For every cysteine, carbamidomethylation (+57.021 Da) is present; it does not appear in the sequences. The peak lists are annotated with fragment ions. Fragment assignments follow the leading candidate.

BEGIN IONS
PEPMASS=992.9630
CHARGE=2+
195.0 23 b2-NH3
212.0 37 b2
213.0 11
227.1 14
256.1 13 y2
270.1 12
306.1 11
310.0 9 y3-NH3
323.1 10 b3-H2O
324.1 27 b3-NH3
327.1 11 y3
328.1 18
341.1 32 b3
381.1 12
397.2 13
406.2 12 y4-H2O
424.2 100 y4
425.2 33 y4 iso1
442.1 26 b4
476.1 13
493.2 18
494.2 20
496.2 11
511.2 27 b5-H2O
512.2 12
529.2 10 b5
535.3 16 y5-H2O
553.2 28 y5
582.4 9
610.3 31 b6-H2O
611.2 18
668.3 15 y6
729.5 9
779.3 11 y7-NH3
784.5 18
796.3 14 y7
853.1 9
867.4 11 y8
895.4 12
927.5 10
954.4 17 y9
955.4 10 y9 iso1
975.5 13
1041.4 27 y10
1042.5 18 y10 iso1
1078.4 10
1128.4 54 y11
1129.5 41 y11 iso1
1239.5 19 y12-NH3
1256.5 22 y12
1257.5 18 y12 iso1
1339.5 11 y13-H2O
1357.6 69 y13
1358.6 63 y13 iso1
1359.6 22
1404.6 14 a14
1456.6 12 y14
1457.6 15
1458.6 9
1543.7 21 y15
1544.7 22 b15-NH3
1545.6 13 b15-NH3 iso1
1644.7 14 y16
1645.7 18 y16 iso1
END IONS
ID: NPETSVTQSSSAQDEPATK[+8.0142]
Chance of being right: 0.99
Elemental formula: C73[13C]6H129N21[15N]2O36
Monoisotopic mass: 1983.9113 Da
Precursor mass error: +0.1 ppm
Intensity explained: 75%
Cleavages seen: 16 of 18
From protein: Pre-mRNA-splicing factor CWC22 homolog (CWC22, Q9HCG8)
Location: 98-116
Observed mass: 1983.911 Da

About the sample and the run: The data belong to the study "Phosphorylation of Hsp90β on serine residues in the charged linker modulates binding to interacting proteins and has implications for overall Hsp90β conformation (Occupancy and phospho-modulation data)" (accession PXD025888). Organism(s): Homo sapiens. For these measurements the instrument was Orbitrap Fusion. MS2 resolution: low (0.5 m/z tolerance).